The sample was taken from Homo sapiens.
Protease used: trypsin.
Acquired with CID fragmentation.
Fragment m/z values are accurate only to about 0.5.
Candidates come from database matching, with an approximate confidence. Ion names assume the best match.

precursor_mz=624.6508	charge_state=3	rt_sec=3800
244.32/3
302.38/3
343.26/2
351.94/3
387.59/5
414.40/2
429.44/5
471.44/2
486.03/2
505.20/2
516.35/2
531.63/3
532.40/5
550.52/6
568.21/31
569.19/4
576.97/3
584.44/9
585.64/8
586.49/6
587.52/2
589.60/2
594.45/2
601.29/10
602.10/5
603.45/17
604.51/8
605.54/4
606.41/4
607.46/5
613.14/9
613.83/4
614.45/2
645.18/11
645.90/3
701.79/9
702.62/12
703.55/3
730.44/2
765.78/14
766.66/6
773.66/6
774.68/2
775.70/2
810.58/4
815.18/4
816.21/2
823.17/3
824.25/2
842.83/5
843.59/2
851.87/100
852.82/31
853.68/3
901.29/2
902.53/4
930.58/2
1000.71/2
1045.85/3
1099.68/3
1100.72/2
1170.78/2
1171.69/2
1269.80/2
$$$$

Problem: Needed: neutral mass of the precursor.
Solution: 1870.931 Da, found by subtracting 1.00728 from the m/z and multiplying the difference by 3.

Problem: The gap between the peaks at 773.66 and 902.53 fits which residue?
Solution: Spacing 128.87 -> glutamate (E), residue mass 129.04.

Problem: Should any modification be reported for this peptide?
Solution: Yes, this peptide carries carbamidomethylation on C9 and propionamide on C13.

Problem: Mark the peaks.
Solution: [(244.32, "y2 +PK"), (429.44, "y4 +GK"), (603.45, "y5 +C[+71.0371]"), (302.38, "y5^2"), (702.62, "y6 +V"), (351.94, "y6^2"), (773.66, "y7 +A"), (902.53, "y8 +E"), (645.18, "y11^2 +PEC[+57.0215]"), (701.79, "y12^2 +L"), (765.78, "y13^2 +K"), (823.17, "y14^2 +D"), (851.87, "y15^2 +G"), (568.21, "y15^3"), (901.29, "y16^2 +V"), (601.29, "y16^3"), (343.26, "b4"), (471.44, "b5 +K"), (584.44, "b6 +L"), (810.58, "b8 +PE"), (1099.68, "b10 +C[+57.0215]E"), (550.52, "b10^2"), (1170.78, "b11 +A"), (1269.80, "b12 +V"), (815.18, "b15^2 +C[+71.0371]GK"), (604.51, "y5 13C"), (703.55, "y6 13C"), (774.68, "y7 13C"), (1100.72, "b10 13C"), (1171.69, "b11 13C")]

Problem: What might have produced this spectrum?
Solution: AVGDKLPEC[+57.0215]EAVC[+71.0371]GKPK
Match probability: 85%

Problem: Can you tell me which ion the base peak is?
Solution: m/z 851.87, ion y15^2, the last 15 residues (GDKLPECEAVCGKPK), charge 2+.